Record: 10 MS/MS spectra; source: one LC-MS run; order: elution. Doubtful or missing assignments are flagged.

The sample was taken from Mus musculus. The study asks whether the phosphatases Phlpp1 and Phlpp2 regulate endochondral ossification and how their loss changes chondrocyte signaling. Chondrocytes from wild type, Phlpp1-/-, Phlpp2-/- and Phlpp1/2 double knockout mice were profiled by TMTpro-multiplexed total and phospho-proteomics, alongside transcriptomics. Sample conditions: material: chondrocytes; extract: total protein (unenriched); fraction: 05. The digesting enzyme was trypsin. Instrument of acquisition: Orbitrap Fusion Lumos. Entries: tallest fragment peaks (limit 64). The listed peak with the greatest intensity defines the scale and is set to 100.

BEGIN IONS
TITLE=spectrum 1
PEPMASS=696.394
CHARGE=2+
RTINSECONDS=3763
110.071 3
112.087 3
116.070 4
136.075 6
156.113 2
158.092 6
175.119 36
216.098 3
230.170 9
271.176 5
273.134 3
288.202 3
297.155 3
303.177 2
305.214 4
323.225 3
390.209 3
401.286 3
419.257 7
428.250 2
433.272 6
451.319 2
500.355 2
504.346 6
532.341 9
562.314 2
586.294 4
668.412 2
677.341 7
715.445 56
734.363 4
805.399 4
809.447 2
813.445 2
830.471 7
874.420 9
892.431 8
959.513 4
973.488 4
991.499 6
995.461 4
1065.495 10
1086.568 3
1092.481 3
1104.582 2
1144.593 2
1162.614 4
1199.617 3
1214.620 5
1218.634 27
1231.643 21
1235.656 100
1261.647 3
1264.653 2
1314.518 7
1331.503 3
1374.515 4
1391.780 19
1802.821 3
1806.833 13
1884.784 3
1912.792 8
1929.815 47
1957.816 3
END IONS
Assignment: [TMTpro]-QEN[Deamidated]GASVILR (very high, 99%)
Explained peaks: 175.119 [y1 +R]; 288.202 [y2 +L]; 401.286 [y3 +I]; 500.355 [y4 +V]; 715.445 [y7 +GAS]; 830.471 [y8 +N[Deamidated]]; 959.513 [y9 +E]; 433.272 [b1 +[TMTpro]-Q]; 562.314 [b2 +E]; 677.341 [b3 +N[Deamidated]]; 734.363 [b4 +G]; 805.399 [b5 +A]; 892.431 [b6 +S]; 991.499 [b7 +V]; 1104.582 [b8 +I]; 158.092 [y1-NH3]; 271.176 [y2-NH3]; 813.445 [y8-NH3]; 874.420 [b6-H2O]; 973.488 [b7-H2O]; 1086.568 [b8-H2O]; 1391.780 [precursor]; 216.098 [internal-GAS]; 112.087 [R-NH3 immonium]; 305.214 [intact tag]

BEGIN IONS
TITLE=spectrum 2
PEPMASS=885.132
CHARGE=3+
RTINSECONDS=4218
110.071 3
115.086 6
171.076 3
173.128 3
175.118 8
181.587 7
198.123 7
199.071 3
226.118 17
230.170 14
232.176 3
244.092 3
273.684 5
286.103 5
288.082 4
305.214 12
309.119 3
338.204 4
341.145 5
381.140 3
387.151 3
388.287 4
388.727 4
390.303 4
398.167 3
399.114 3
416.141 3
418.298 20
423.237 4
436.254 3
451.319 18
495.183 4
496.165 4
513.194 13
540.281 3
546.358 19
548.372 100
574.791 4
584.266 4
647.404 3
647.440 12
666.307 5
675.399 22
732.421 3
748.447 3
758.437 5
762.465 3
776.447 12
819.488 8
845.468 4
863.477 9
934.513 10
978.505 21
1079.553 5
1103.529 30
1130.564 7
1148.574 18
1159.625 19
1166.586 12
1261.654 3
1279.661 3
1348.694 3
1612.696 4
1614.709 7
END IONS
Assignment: [TMTpro]-LQETSDTSLSQPQN[Deamidated]GDVPK[TMTpro] (high, 90%)
Explained peaks: 451.319 [y1 +K[TMTpro]]; 548.372 [y2 +P]; 647.440 [y3 +V]; 762.465 [y4 +D]; 819.488 [y5 +G]; 934.513 [y6 +N[Deamidated]]; 1159.625 [y8 +PQ]; 418.298 [b1 +[TMTpro]-L]; 546.358 [b2 +Q]; 675.399 [b3 +E]; 776.447 [b4 +T]; 863.477 [b5 +S]; 978.505 [b6 +D]; 1079.553 [b7 +T]; 1166.586 [b8 +S]; 1279.661 [b9 +L]; 758.437 [b4-H2O]; 845.468 [b5-H2O]; 1148.574 [b8-H2O]; 1261.654 [b9-H2O]; 1348.694 [b10-H2O]; 390.303 [a1]; 647.404 [a3]; 748.447 [a4]; 198.123 [internal-QP-CO]; 226.118 [internal-QP]; 244.092 [internal-QN[Deamidated]]; 288.082 [internal-N[Deamidated]GD]; 341.145 [internal-PQN[Deamidated]]; 387.151 [internal-N[Deamidated]GDV]; 398.167 [internal-PQN[Deamidated]G]; 416.141 [internal-QN[Deamidated]GD]; 513.194 [internal-PQN[Deamidated]GD]; 305.214 [intact tag]

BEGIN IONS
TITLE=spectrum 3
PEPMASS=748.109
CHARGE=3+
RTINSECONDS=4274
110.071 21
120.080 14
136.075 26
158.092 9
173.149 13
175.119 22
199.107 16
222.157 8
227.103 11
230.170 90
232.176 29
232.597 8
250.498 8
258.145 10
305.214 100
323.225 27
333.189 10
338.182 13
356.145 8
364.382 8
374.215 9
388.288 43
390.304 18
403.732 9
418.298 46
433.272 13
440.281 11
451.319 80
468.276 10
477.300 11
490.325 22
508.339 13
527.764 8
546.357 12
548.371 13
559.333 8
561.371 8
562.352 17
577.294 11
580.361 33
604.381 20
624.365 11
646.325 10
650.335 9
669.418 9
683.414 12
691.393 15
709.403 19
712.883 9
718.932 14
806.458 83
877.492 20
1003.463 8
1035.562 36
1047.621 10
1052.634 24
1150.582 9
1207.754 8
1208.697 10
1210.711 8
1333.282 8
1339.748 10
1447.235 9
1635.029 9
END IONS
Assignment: [TMTpro]-LK[TMTpro]ELN[Deamidated]GTAPEEK[TMTpro] (very high, 99%)
Explained peaks: 451.319 [y1 +K[TMTpro]]; 580.361 [y2 +E]; 709.403 [y3 +E]; 806.458 [y4 +P]; 403.732 [y4++]; 877.492 [y5 +A]; 1035.562 [y7 +GT]; 1150.582 [y8 +N[Deamidated]]; 418.298 [b1 +[TMTpro]-L]; 490.325 [b3++ +K[TMTpro]E]; 1207.754 [b5 +LN[Deamidated]]; 604.381 [b5++]; 683.414 [b7++ +GT]; 718.932 [b8++ +A]; 562.352 [y2-H2O]; 691.393 [y3-H2O]; 390.304 [a1]; 356.145 [internal-PEE]; 305.214 [intact tag]

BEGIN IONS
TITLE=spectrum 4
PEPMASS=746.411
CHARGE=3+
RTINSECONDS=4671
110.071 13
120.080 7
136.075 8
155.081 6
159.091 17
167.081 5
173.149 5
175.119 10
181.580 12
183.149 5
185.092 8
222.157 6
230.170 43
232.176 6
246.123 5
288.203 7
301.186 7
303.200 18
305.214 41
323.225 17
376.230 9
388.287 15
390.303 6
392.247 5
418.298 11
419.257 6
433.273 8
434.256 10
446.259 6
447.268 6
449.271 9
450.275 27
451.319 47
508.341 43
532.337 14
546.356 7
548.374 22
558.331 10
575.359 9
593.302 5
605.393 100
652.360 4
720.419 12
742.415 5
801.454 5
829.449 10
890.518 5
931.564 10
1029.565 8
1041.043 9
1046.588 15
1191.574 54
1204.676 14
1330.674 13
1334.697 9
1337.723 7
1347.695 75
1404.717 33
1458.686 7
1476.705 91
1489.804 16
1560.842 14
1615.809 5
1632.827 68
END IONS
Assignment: [TMTpro]-NRPSSISWDGLDPGK[TMTpro] (very high, 99%)
Explained peaks: 451.319 [y1 +K[TMTpro]]; 508.341 [y2 +G]; 605.393 [y3 +P]; 303.200 [y3++]; 720.419 [y4 +D]; 890.518 [y6 +GL]; 419.257 [b1 +[TMTpro]-N]; 575.359 [b2 +R]; 1046.588 [b7]; 1347.695 [b9 +WD]; 1404.717 [b10 +G]; 1632.827 [b12 +LD]; 558.331 [b2-NH3]; 742.415 [b4-NH3]; 829.449 [b5-NH3]; 1029.565 [b7-NH3]; 1330.674 [b9-NH3]; 1615.809 [b12-NH3]; 155.081 [internal-PG]; 167.081 [internal-PS-H2O]; 185.092 [internal-PS]; 159.091 [W immonium]; 305.214 [intact tag]

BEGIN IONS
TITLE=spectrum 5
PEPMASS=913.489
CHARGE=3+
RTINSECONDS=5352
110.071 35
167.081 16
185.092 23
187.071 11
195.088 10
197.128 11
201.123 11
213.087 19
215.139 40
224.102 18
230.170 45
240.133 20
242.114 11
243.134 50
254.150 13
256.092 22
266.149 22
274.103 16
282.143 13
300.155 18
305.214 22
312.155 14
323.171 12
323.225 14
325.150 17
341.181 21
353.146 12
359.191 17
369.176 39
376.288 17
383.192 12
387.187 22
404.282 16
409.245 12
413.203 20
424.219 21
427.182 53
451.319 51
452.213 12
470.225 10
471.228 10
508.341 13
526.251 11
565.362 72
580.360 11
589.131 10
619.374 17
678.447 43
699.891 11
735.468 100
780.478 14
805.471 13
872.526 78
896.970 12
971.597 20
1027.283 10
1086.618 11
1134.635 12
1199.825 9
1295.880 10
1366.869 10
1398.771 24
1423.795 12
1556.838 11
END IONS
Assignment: IEGSITGPSVEIGTPDVDVHGLGGK[TMTpro] (high, 90%)
Explained peaks: 451.319 [y1 +K[TMTpro]]; 508.341 [y2 +G]; 565.362 [y3 +G]; 678.447 [y4 +L]; 735.468 [y5 +G]; 872.526 [y6 +H]; 971.597 [y7 +V]; 1086.618 [y8 +D]; 243.134 [b2 +IE]; 300.155 [b3 +G]; 387.187 [b4 +S]; 282.143 [b3-H2O]; 369.176 [b4-H2O]; 215.139 [a2]; 359.191 [a4]; 167.081 [internal-PS-H2O]; 185.092 [internal-PS]; 187.071 [internal-EG]; 195.088 [internal-HG]; 201.123 [internal-SI]; 213.087 [internal-PD]; 224.102 [internal-GPS-H2O]; 242.114 [internal-GPS]; 256.092 [internal-EGS-H2O]; 274.103 [internal-EGS]; 312.155 [internal-PDV]; 341.181 [internal-GPSV]; 413.203 [internal-PSVE]; 427.182 [internal-PDVD]; 526.251 [internal-PDVDV]; 110.071 [H immonium]; 305.214 [intact tag]

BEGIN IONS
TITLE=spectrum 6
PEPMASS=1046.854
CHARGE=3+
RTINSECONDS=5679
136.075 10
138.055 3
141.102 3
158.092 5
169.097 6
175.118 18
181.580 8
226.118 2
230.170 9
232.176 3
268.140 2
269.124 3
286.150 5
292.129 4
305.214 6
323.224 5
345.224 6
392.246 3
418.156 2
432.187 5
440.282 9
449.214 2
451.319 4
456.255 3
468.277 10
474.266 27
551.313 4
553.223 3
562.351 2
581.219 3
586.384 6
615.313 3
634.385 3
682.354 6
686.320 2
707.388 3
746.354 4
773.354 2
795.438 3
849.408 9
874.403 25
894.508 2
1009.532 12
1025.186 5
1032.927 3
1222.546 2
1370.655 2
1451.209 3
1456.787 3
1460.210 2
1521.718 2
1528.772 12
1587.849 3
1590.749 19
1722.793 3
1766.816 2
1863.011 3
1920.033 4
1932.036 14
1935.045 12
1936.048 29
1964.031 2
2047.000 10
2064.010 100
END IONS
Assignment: [TMTpro]-YM[Oxidation]MIVDPAISSAGPAGSYRPYDEGLR selected as M+2 (moderate, 80%); alternatively [TMTpro]-YMM[Oxidation]IVDPAISSAGPAGSYRPYDEGLR selected as M+2 (very low, 5%)
The site of the modification is ambiguous.
Explained peaks (top candidate): 175.118 [y1 +R]; 345.224 [y3 +GL]; 474.266 [y4 +E]; 849.408 [y7 +PYD]; 2064.010 [y20]; 468.277 [b1 +[TMTpro]-Y]; 615.313 [b2 +M[Oxidation]]; 746.354 [b3 +M]; 1528.772 [b11]; 158.092 [y1-NH3]; 456.255 [y4-H2O]; 2047.000 [y20-NH3]; 551.313 [b2-CH4SO]; 682.354 [b3-CH4SO]; 795.438 [b4-CH4SO]; 894.508 [b5-CH4SO]; 1009.532 [b6-CH4SO]; 440.282 [a1]; 141.102 [internal-PA-CO]; 169.097 [internal-PA]; 226.118 [internal-AGP]; 136.075 [Y immonium]; 305.214 [intact tag]

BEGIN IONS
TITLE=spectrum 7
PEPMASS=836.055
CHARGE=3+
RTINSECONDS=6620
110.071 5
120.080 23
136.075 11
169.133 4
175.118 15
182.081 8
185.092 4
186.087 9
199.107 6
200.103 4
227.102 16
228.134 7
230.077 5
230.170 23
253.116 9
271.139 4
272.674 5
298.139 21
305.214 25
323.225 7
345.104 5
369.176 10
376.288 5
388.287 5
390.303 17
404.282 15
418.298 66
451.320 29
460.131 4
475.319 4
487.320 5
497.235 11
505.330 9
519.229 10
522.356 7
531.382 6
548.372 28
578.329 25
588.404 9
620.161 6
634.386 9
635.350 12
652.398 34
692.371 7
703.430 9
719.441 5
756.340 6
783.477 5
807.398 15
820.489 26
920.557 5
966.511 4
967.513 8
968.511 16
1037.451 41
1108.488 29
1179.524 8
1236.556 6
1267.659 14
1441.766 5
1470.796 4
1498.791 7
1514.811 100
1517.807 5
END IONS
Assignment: [TMTpro]-LC[Carbamidomethyl]GGDDDAAGQFFPEAAQVAY (very high, 99%)
Explained peaks: 182.081 [y1 +Y]; 253.116 [y2 +A]; 418.298 [b1 +[TMTpro]-L]; 578.329 [b2 +C[Carbamidomethyl]]; 635.350 [b3 +G]; 692.371 [b4 +G]; 807.398 [b5 +D]; 1037.451 [b7 +DD]; 1108.488 [b8 +A]; 1179.524 [b9 +A]; 1236.556 [b10 +G]; 390.303 [a1]; 200.103 [internal-AAG]; 230.077 [internal-GGD]; 271.139 [internal-AAQ]; 298.139 [internal-PEA]; 345.104 [internal-GGDD]; 369.176 [internal-PEAA]; 497.235 [internal-PEAAQ]; 120.080 [F immonium]; 136.075 [Y immonium]; 305.214 [intact tag]

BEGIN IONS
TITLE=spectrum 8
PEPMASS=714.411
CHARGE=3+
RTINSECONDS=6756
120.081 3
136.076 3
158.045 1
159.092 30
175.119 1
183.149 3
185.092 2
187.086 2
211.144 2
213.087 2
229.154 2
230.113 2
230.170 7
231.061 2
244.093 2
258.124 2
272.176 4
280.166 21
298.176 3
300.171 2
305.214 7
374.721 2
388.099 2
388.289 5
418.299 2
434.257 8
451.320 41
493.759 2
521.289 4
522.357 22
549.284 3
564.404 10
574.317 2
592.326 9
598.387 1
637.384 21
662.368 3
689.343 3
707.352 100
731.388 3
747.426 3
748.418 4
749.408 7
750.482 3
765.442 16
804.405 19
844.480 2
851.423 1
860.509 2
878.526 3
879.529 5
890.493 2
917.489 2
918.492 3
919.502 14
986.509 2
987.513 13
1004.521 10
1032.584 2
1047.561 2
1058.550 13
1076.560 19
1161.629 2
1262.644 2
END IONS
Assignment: [TMTpro]-EDLSLGLETQWLK[TMTpro] selected as M+1 (low, 50%); alternatively [TMTpro]-EDISLGLETQWLK[TMTpro] selected as M+1 (low, 50%)
These differ only by I and L, which have the same mass.
Explained peaks (top candidate): 451.320 [y1 +K[TMTpro]]; 564.404 [y2 +L]; 750.482 [y3 +W]; 434.257 [b1 +[TMTpro]-E]; 549.284 [b2 +D]; 662.368 [b3 +L]; 919.502 [b6 +SLG]; 1032.584 [b7 +L]; 1161.629 [b8 +E]; 731.388 [b4-H2O]; 844.480 [b5-H2O]; 521.289 [a2]; 159.092 [W immonium]; 305.214 [intact tag]

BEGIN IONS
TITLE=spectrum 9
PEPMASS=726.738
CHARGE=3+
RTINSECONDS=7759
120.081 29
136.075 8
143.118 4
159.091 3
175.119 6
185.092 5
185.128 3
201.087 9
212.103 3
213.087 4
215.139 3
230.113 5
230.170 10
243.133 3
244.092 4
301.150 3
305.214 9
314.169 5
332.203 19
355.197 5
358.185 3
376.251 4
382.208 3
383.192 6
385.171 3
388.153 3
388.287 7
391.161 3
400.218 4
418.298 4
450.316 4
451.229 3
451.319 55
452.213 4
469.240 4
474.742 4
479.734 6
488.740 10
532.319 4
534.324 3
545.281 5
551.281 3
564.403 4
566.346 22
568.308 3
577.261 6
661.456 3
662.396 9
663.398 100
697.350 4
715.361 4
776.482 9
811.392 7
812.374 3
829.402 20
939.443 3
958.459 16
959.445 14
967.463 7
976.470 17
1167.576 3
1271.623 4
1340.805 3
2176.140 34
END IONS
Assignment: QTAVSVENFIAELLPDK[TMTpro] (very high, 99%)
Explained peaks: 451.319 [y1 +K[TMTpro]]; 566.346 [y2 +D]; 663.398 [y3 +P]; 332.203 [y3++]; 776.482 [y4 +L]; 230.113 [b2 +QT]; 301.150 [b3 +A]; 400.218 [b4 +V]; 715.361 [b7 +SVE]; 829.402 [b8 +N]; 976.470 [b9 +F]; 212.103 [b2-H2O]; 213.087 [b2-NH3]; 382.208 [b4-H2O]; 383.192 [b4-NH3]; 469.240 [b5-H2O]; 568.308 [b6-H2O]; 697.350 [b7-H2O]; 811.392 [b8-H2O]; 812.374 [b8-NH3]; 958.459 [b9-H2O]; 959.445 [b9-NH3]; 1271.623 [b12-H2O]; 185.128 [internal-IA]; 201.087 [internal-AE]; 215.139 [internal-EL-CO]; 243.133 [internal-EL]; 244.092 [internal-EN]; 314.169 [internal-IAE]; 391.161 [internal-ENF]; 120.081 [F immonium]; 305.214 [intact tag]

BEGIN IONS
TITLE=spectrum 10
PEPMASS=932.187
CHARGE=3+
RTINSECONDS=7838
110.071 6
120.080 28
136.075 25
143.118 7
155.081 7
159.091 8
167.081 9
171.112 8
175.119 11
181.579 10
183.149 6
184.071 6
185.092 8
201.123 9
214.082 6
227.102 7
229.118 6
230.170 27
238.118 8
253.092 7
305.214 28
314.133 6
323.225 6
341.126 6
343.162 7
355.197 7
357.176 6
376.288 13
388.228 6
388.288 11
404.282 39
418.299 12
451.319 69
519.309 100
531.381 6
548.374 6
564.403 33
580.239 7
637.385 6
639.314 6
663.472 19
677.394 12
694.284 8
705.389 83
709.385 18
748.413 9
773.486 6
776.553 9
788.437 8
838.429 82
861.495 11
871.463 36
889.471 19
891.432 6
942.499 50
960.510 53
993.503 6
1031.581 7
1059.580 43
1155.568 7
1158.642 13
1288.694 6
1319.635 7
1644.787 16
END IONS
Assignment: [TMTpro]-VSSMEPGYFDNLASTLLVLK[TMTpro] selected as M+2 (high, 90%)
Explained peaks: 451.319 [y1 +K[TMTpro]]; 564.403 [y2 +L]; 663.472 [y3 +V]; 776.553 [y4 +L]; 404.282 [b1 +[TMTpro]-V]; 709.385 [b4 +SSM]; 838.429 [b5 +E]; 1155.568 [b8 +PGY]; 1644.787 [b12]; 376.288 [a1]; 343.162 [internal-DNL]; 580.239 [internal-PGYFD]; 694.284 [internal-PGYFDN]; 120.080 [F immonium]; 136.075 [Y immonium]; 305.214 [intact tag]